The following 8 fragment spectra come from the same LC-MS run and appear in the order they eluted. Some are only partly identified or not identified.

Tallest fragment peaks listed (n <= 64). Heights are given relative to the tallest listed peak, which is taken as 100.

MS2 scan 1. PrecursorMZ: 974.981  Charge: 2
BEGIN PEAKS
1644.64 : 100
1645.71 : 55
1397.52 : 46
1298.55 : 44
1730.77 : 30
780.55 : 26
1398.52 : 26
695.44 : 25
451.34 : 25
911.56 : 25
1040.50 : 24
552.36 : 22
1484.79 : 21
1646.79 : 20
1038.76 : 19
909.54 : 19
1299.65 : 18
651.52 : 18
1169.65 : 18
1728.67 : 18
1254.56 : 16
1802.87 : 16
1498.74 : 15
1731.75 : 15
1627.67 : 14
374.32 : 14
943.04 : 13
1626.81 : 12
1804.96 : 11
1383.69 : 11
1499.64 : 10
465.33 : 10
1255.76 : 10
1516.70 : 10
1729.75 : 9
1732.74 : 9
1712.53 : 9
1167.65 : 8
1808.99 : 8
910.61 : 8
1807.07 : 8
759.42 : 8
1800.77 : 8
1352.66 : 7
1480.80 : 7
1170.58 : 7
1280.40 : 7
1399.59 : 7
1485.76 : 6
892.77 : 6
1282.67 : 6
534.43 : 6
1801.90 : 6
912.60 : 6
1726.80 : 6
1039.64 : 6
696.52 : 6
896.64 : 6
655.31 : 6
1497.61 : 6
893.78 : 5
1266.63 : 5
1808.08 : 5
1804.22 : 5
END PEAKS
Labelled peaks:
451.34: y1+
465.33: b1+
534.43: y2-H2O+
552.36: y2+
651.52: y3+
695.44: b3+
696.52: b3+ 13C
780.55: y4+
909.54: y5+
910.61: y5+ 13C
911.56: b5+
912.60: b5+ 13C
1038.76: y6+
1039.64: y6+ 13C
1040.50: b6+
1167.65: y7+
1169.65: b7+
1170.58: b7+ 13C
1254.56: y8+
1255.76: y8+ 13C
1298.55: b8+
1299.65: b8+ 13C
1383.69: y9+
1397.52: b9+
1398.52: b9+ 13C
1480.80: b10-H2O+
1484.79: y10+
1485.76: y10+ 13C
1498.74: b10+
1499.64: b10+ 13C
Candidates, best first:
* (+304.21)-C(+57.02)TESEEEEVTK(+304.21) | 99%
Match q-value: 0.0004
Precursor neutral mass: 1947.947 Da

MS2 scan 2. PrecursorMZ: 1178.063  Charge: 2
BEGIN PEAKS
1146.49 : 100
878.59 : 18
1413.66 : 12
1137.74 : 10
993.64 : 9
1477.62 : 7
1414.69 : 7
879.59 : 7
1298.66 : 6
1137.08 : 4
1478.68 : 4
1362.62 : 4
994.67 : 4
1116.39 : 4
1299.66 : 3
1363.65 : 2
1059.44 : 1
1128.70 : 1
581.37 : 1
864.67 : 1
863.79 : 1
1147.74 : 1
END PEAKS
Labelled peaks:
581.37: b2+
878.59: y7+
879.59: y7+ 13C
993.64: y8+
994.67: y8+ 13C
1362.62: b8+
1363.65: b8+ 13C
1477.62: b9+
1478.68: b9+ 13C
Candidates, best first:
* (+304.21)-FEAM(+15.99)ERYDDAIQLYDR | 60%
Precursor neutral mass: 2354.111 Da

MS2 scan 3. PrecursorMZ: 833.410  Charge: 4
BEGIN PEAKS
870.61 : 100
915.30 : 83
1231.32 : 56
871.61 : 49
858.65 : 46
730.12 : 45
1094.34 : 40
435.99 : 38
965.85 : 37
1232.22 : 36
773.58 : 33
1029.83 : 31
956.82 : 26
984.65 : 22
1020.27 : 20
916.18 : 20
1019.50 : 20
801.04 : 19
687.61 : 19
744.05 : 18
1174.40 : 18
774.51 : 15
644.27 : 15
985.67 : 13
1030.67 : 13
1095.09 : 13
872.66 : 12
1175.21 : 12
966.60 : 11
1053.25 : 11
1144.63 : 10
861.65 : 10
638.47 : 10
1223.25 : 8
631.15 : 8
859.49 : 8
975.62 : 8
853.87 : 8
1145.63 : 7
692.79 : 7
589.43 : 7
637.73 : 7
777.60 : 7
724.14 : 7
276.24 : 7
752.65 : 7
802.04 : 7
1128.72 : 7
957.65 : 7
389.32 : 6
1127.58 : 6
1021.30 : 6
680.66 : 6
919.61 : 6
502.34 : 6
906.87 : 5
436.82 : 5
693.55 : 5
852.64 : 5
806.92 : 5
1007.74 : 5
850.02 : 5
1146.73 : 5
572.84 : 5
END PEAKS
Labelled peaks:
276.24: y2+
389.32: y3+
435.99: y8++
502.34: y4+
589.43: y5+
631.15: b8++
687.61: b9++
744.05: b10++
773.58: y7+
774.51: y7+ 13C
801.04: b11++
852.64: y8-H2O+
858.65: b12++
870.61: y8+
871.61: y8+ 13C
915.30: b13++
956.82: b14-H2O++
965.85: b14++
966.60: y9-H2O+ or y25+++
984.65: y9+
985.67: y9+ 13C
1029.83: b15++
1094.34: b16++
1127.58: y10-NH3+
1144.63: y10+
1145.63: y10+ 13C
1174.40: b17++
1231.32: b18++
Candidates, best first:
* (+304.21)-EEM(+15.99)QDAHVILNDITQEC(+57.02)NPPSSLITR | 99%
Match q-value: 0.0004
Precursor neutral mass: 3329.611 Da

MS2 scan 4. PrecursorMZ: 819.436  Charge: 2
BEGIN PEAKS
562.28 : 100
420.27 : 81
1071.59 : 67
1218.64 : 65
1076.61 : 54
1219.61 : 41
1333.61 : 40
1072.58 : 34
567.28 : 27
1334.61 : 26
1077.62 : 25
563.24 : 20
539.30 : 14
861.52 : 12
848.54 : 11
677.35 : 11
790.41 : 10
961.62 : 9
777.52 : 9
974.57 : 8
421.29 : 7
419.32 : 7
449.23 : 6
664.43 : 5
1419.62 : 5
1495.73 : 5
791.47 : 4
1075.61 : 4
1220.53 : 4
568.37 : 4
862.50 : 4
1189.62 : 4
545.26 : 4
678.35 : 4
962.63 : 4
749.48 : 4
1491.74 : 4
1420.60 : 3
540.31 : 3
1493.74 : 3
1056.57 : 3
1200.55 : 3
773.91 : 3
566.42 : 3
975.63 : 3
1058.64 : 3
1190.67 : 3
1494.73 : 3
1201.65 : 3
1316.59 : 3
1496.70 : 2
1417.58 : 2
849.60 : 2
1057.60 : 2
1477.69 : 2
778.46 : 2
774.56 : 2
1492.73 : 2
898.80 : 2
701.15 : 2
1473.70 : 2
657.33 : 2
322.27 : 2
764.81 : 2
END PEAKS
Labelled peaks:
420.27: b1+
421.29: b1+ 13C
449.23: y4+
539.30: a2+
545.26: y5-NH3+
562.28: y5+
563.24: y5+ 13C
567.28: b2+
568.37: b2+ 13C
664.43: b3+
677.35: y6+
678.35: y6+ 13C
749.48: a4+
777.52: b4+
778.46: b4+ 13C
790.41: y7+
791.47: y7+ 13C
848.54: b5+
849.60: b5+ 13C
861.52: y8+
862.50: y8+ 13C
961.62: b6+
962.63: b6+ 13C
974.57: y9+
975.63: y9+ 13C
1058.64: b7-H2O+
1071.59: y10+
1072.58: y10+ 13C
1076.61: b7+
1077.62: b7+ 13C
1189.62: b8+
1190.67: b8+ 13C
1218.64: y11+
1219.61: y11+ 13C
Candidates, best first:
* (+304.21)-DFPLALDIGC(+57.02)GR | 99%
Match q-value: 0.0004
Precursor neutral mass: 1636.857 Da

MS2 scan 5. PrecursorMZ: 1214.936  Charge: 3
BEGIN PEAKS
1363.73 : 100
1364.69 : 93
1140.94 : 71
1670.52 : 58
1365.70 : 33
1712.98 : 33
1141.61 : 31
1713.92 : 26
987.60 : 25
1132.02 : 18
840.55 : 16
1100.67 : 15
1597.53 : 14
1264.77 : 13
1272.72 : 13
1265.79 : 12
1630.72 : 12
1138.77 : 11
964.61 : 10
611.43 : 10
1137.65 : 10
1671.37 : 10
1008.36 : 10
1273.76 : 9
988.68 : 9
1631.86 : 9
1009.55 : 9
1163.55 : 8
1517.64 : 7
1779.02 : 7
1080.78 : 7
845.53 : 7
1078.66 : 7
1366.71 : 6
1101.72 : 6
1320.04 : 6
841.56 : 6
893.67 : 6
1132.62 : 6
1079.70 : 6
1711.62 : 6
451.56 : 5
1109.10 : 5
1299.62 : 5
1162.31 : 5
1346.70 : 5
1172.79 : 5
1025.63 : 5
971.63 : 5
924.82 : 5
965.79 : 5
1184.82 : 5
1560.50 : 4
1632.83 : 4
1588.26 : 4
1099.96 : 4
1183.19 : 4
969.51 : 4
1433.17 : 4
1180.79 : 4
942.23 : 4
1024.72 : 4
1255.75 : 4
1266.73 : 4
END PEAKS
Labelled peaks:
611.43: y2+
840.55: y4+
841.56: y4+ 13C
893.67: b5+
964.61: b6+
965.79: b6+ 13C
969.51: y5-H2O+
987.60: y5+
988.68: y5+ 13C
1078.66: b7+
1079.70: b7+ 13C
1100.67: y6+
1101.72: y6+ 13C
1132.02: y17-NH3++ or y17-H2O++
1140.94: y17++
1255.75: y8-NH3+
1264.77: b9+
1265.79: b9+ 13C
1272.72: y8+
1273.76: y8+ 13C
1346.70: b10-NH3+
1363.73: b10+
1364.69: b10+ 13C
Candidates, best first:
* (+304.21)-M(+15.99)NTLLANGEVPGLFEGDEYATLM(+15.99)TQC(+57.02)K(+304.21) | 99%
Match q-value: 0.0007
Precursor neutral mass: 3641.786 Da

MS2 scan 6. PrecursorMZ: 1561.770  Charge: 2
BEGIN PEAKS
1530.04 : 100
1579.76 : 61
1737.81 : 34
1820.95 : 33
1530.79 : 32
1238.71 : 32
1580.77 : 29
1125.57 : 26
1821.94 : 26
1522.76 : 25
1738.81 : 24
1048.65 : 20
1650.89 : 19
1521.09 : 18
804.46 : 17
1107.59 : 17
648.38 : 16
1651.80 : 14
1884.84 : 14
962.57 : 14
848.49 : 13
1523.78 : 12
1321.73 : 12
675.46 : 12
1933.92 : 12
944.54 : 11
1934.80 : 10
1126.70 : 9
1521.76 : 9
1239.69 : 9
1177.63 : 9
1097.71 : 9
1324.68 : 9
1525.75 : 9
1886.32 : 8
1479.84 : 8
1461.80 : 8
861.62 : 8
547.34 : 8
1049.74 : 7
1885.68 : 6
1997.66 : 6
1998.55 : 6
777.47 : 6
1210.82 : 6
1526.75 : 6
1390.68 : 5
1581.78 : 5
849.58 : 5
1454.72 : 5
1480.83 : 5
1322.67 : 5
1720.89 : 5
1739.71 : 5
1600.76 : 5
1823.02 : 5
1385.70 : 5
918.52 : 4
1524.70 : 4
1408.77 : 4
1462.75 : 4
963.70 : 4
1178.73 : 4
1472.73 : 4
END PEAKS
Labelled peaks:
547.34: b2+
648.38: y5+
675.46: b3+
777.47: y6+
804.46: b4+
848.49: y7+
849.58: y7+ 13C
861.62: b5+
944.54: b6-H2O+
962.57: b6+
963.70: b6+ 13C
1048.65: y9+
1049.74: y9+ 13C
1097.71: a7+
1107.59: b7-H2O+
1125.57: b7+
1126.70: b7+ 13C
1177.63: y10+
1178.73: y10+ 13C
1210.82: a8+
1238.71: b8+
1239.69: b8+ 13C
1324.68: y11+
1385.70: b9+
1408.77: y12-NH3+
1454.72: b10-H2O+
1472.73: b10+
1522.76: y13+
1523.78: y13+ 13C
1525.75: b11-H2O+
1579.76: y14+
1580.77: y14+ 13C
1600.76: b12+
1650.89: y15+
1651.80: y15+ 13C
1720.89: y16-NH3+
1737.81: y16+
1738.81: y16+ 13C
1884.84: y17+
1885.68: y17+ 13C
Candidates, best first:
* (+304.21)-ELQEGTYIM(+15.99)SAGPTFETVAESC(+57.02)LLR | 99%
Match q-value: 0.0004
Precursor neutral mass: 3121.525 Da

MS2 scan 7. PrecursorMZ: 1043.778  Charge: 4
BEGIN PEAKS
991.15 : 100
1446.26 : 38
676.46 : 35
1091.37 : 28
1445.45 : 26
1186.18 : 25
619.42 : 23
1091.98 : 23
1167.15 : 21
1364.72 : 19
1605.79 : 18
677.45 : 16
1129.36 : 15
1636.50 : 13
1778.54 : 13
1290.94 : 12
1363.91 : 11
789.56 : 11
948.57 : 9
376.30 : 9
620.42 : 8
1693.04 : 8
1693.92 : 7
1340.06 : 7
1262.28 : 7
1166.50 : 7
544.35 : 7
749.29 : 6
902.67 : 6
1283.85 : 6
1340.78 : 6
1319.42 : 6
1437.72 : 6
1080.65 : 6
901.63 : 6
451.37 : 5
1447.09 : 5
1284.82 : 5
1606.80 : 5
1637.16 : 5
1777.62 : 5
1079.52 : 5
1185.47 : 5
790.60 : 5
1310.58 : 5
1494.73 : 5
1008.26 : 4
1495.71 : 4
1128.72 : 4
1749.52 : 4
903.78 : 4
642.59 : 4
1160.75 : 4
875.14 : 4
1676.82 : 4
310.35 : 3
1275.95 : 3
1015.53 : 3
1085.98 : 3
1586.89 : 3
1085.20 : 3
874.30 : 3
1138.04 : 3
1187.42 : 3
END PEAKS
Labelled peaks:
310.35: y3++
451.37: y1+
619.42: y3+
620.42: y3+ 13C
642.59: y10++
676.46: y4+
677.45: y4+ 13C
789.56: y5+
790.60: y5+ 13C
902.67: y6+
903.78: y6+ 13C
1283.85: y10+
1284.82: y10+ 13C
1363.91: b21++
1445.45: b22++
1777.62: b29++
Candidates, best first:
* (+304.21)-LYDVC(+57.02)PHVSDSGLFFDDSYGFYPGQVLIGPAK(+304.21) | 90%
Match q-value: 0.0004
Precursor neutral mass: 4171.083 Da

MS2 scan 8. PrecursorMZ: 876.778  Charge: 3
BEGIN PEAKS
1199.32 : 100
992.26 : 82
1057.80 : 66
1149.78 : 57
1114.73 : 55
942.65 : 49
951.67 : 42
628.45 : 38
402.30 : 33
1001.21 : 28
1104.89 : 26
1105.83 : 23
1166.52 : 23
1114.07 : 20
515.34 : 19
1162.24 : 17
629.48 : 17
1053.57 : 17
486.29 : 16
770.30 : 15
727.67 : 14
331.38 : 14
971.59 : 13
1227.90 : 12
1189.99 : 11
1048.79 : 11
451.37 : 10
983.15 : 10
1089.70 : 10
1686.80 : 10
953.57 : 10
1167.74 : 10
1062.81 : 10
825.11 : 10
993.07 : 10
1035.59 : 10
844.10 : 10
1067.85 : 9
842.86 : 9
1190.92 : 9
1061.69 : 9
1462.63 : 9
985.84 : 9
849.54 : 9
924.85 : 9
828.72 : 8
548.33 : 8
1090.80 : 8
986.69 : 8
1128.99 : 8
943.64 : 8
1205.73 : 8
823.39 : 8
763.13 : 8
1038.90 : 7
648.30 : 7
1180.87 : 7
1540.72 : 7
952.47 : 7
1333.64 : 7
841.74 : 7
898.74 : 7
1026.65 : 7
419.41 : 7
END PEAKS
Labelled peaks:
331.38: y3+
402.30: y4+
515.34: y5+
628.45: y6+
629.48: y6+ 13C
648.30: b9++
727.67: y7+
770.30: b11++
823.39: b5+
828.72: y8+
844.10: b12++
942.65: y9+
943.64: y9+ 13C
951.67: b14++
992.26: b15-H2O++
1001.21: b15++
1035.59: b7-H2O+
1048.79: b16-H2O++
1053.57: b7+
1057.80: b16++
1089.70: y10+
1090.80: y10+ 13C
1114.07: b17++
1149.78: b18++
1166.52: b8+
1199.32: b19++
1227.90: b20++
1333.64: y12+
1686.80: b12+
Candidates, best first:
* (+304.21)-STNSEETIEDEFNTVLLAVGR | 99%
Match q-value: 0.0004
Precursor neutral mass: 2627.312 Da

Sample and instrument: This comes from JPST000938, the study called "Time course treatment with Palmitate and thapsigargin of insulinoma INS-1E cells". Derived from Rattus rattus. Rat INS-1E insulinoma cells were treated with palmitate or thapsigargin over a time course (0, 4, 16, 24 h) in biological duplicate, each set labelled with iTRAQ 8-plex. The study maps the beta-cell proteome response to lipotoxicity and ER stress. Digestion of the proteins employed trypsin. The spectra come from LTQ Orbitrap Velos, and fragmentation was by CID. Low-resolution MS/MS; allow 0.5 m/z on fragment masses.